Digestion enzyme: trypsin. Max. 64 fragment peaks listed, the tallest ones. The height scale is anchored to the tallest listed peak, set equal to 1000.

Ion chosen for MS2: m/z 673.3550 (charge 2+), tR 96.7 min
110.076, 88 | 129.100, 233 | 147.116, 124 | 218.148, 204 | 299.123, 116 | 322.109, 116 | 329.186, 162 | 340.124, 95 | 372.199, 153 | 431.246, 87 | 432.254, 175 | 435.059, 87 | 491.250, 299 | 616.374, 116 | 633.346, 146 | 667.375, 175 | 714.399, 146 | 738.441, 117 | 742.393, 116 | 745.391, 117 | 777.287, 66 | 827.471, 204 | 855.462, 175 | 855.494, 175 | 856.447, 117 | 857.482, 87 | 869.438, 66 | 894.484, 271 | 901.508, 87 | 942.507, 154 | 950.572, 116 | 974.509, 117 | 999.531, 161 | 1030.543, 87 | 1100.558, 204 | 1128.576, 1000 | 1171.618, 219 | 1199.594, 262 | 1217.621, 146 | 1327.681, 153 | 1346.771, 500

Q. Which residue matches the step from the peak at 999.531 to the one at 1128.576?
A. The peaks are 129.045 apart, matching glutamate (E) with residue mass 129.043.

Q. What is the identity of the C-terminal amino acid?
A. K, that is, lysine.

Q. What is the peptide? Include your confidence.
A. TNRPSSVISGEAK
Estimated confidence: 0.99

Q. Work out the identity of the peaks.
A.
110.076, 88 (unassigned) | 129.100, 233 (unassigned) | 147.116, 124 (unassigned) | 218.148, 204 (y(2)) | 299.123, 116 (unassigned) | 322.109, 116 (unassigned) | 329.186, 162 (y(3)-H2O) | 340.124, 95 (unassigned) | 372.199, 153 (b(3)) | 431.246, 87 (unassigned) | 432.254, 175 (unassigned) | 435.059, 87 (unassigned) | 491.250, 299 (y(5)) | 616.374, 116 (unassigned) | 633.346, 146 (unassigned) | 667.375, 175 (unassigned) | 714.399, 146 (unassigned) | 738.441, 117 (unassigned) | 742.393, 116 (b(7)) | 745.391, 117 (unassigned) | 777.287, 66 (unassigned) | 827.471, 204 (a(8)) | 855.462, 175 (b(8)) | 855.494, 175 (unassigned) | 856.447, 117 (unassigned) | 857.482, 87 (unassigned) | 869.438, 66 (unassigned) | 894.484, 271 (unassigned) | 901.508, 87 (unassigned) | 942.507, 154 (b(9)) | 950.572, 116 (unassigned) | 974.509, 117 (y(10)) | 999.531, 161 (b(10)) | 1030.543, 87 (unassigned) | 1100.558, 204 (unassigned) | 1128.576, 1000 (b(11)) | 1171.618, 219 (a(12)) | 1199.594, 262 (b(12)) | 1217.621, 146 (unassigned) | 1327.681, 153 (unassigned) | 1346.771, 500 (unassigned)

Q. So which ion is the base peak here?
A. m/z 1128.576 is identified as b(11), representing the first 11 residues (TNRPSSVISGE), charge 1+.